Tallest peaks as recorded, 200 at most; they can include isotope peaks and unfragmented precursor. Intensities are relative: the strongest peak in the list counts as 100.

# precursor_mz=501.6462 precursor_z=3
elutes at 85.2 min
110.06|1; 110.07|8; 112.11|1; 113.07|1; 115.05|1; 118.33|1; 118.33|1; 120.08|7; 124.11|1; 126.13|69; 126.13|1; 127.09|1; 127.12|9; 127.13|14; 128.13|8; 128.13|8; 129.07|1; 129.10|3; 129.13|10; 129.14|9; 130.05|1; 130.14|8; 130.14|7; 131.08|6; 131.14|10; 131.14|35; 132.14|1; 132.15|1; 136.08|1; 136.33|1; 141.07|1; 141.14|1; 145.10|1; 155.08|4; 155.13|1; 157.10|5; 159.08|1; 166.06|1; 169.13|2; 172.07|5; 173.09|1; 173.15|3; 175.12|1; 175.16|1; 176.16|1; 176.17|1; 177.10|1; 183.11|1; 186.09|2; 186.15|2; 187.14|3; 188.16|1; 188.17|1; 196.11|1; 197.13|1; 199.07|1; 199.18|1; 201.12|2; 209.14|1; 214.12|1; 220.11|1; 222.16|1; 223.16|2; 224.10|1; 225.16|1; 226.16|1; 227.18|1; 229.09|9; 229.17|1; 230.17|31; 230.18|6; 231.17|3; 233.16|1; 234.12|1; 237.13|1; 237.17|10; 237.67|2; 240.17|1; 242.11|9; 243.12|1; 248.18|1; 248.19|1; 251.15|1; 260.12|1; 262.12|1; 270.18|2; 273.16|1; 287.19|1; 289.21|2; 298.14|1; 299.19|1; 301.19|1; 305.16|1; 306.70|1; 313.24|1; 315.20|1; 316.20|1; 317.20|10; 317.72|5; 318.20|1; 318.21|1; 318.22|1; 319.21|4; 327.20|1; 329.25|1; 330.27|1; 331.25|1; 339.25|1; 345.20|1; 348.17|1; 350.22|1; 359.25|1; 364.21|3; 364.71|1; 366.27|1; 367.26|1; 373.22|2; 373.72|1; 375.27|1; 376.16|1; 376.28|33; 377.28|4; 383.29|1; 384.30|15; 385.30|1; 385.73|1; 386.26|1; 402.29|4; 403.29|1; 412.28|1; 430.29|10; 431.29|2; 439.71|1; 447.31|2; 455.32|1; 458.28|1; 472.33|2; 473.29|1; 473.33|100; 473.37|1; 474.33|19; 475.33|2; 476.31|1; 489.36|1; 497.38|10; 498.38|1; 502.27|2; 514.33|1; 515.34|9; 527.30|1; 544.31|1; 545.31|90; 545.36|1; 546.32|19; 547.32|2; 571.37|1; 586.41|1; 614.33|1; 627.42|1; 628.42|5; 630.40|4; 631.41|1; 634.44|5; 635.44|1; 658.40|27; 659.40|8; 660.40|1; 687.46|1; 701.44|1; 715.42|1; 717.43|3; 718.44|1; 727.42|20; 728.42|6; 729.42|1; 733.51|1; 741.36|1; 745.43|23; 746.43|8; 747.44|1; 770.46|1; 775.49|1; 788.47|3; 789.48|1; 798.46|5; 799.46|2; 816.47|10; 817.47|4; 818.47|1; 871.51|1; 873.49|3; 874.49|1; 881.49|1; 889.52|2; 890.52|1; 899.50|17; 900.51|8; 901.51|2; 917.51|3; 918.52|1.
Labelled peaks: 376.28 [y1], 473.33 [y2], 237.17 [y2++], 586.41 [y3], 687.46 [y4], 317.20 [b1], 430.29 [b2], 545.31 [b3], 658.40 [b4], 745.43 [b5], 816.47 [b6], 917.51 [b7], 359.25 [y1-NH3], 455.32 [y2-H2O], 412.28 [b2-H2O], 527.30 [b3-H2O], 727.42 [b5-H2O], 798.46 [b6-H2O], 899.50 [b7-H2O], 289.21 [a1], 402.29 [a2], 630.40 [a4], 717.43 [a5], 788.47 [a6], 889.52 [a7], 131.08 [int. SA-CO], 141.07 [int. SA-H2O], 145.10 [int. AT-CO], 155.08 [int. AT-H2O], 159.08 [int. SA], 173.09 [int. AT], 183.11 [int. IS-H2O], 201.12 [int. IS], 242.11 [int. SAT-H2O], 260.12 [int. SAT], 230.17 [whole tag], 126.13 [reporter], 126.13 [reporter], 127.12 [reporter], 127.13 [reporter], 128.13 [reporter], 128.13 [reporter], 129.13 [reporter], 129.14 [reporter], 130.14 [reporter], 130.14 [reporter], 131.14 [reporter], 131.14 [reporter], 132.14 [reporter isotope], 132.15 [reporter isotope], 231.17 [whole tag isotope], 237.67 [y2++ isotope], 243.12 [int. SAT-H2O isotope], 318.20 [b1 isotope], 377.28 [y1 isotope], 403.29 [a2 isotope], 431.29 [b2 isotope], 474.33 [y2 isotope], 475.33 [y2 2nd isotope], 546.32 [b3 isotope], 547.32 [b3 2nd isotope], 631.41 [a4 isotope], 659.40 [b4 isotope], 660.40 [b4 2nd isotope], 718.44 [a5 isotope], 728.42 [b5-H2O isotope], 729.42 [b5-H2O 2nd isotope], 746.43 [b5 isotope], 747.44 [b5 2nd isotope], 789.48 [a6 isotope], 799.46 [b6-H2O isotope], 817.47 [b6 isotope], 818.47 [b6 2nd isotope], 890.52 [a7 isotope], 900.51 [b7-H2O isotope], 901.51 [b7-H2O 2nd isotope], 918.52 [b7 isotope]
Proposed sequence: [+229.1629]-SIDISATIPK[+229.1629]
Confidence: 99%
Calculated mass: 1501.9121 Da
Precursor error: +3.1 ppm
Matched intensity: 79%
Cleavages seen: 9 of 9
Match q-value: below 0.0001
Source protein: Condensin complex subunit 2 (NCAPH, Q15003)
Measured neutral mass: 1501.917 Da
Residues the ladder does not order: none

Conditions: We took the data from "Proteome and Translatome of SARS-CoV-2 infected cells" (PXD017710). Organism of origin: Homo sapiens. Enzymatic digestion was performed using trypsin. MS2 spectra: HCD, acquired on Q Exactive HF.